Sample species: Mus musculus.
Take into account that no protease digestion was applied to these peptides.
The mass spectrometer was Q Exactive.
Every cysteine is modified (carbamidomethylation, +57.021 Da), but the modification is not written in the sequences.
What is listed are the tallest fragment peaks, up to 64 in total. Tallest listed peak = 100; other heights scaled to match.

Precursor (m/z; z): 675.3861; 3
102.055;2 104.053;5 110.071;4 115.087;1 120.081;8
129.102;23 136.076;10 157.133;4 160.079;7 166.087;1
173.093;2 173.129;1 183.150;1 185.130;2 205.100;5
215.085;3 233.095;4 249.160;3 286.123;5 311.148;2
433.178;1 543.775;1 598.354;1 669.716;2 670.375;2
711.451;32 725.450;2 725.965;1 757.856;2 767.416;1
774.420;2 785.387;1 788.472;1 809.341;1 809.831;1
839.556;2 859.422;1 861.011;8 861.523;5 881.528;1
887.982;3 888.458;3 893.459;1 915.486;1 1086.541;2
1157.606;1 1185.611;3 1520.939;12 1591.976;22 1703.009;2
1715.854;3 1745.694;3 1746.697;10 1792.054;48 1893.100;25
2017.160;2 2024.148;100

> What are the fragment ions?
102.055  imm. E
104.053  imm. M
157.133  int. LA-CO
173.093  int. TA
185.130  int. LA
205.100  a2
215.085  b2-H2O
233.095  b2
286.123  b3-H2O
433.178  b4
543.775  b10++
669.716  parent-NH3+++
711.451  y7
725.450  y13++
839.556  y8
859.422  b8
861.011  y16++
1086.541  b10
1157.606  a11
1185.611  b11
1520.939  y14
1591.976  y15
1703.009  y16-H2O
1792.054  y17
1893.100  y18
2024.148  parent

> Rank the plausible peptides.
#1 MTAEAAQRLNVKPLARIAA: 99%